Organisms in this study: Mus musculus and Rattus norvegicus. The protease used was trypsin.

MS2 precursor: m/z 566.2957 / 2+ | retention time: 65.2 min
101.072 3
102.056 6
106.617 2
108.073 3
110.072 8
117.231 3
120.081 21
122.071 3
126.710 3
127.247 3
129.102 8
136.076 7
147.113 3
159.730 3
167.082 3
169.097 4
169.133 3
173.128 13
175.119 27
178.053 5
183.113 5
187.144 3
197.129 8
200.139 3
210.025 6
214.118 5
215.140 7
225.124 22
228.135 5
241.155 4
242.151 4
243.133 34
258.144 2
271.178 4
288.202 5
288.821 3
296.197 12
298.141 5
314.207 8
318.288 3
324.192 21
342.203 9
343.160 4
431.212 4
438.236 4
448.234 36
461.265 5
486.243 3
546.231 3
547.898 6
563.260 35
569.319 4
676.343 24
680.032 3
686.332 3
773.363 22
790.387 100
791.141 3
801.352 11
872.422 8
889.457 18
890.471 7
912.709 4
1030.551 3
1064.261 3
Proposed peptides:
#1 [+27.9949]-LTVNLDC[+57.0215]IR, 45%
#2 [+27.9949]-LTVNLDC[+57.0215]LR, 45%
I/L variants: identical fragment masses.
Measured neutral mass: 1130.577 Da
What each peak is (top candidate):
175.12 → y1
200.14 → internal NL-CO
214.12 → internal VN
215.14 → a2
225.12 → b2-H2O
228.14 → internal NL
243.13 → b2
271.18 → y2-NH3
288.20 → y2
314.21 → a3
324.19 → b3-H2O
342.20 → b3
343.16 → internal NLD
438.24 → b4-H2O
448.23 → y3
546.23 → y4-NH3
563.26 → y4
676.34 → y5
773.36 → y6-NH3
790.39 → y6
872.42 → y7-NH3
889.46 → y7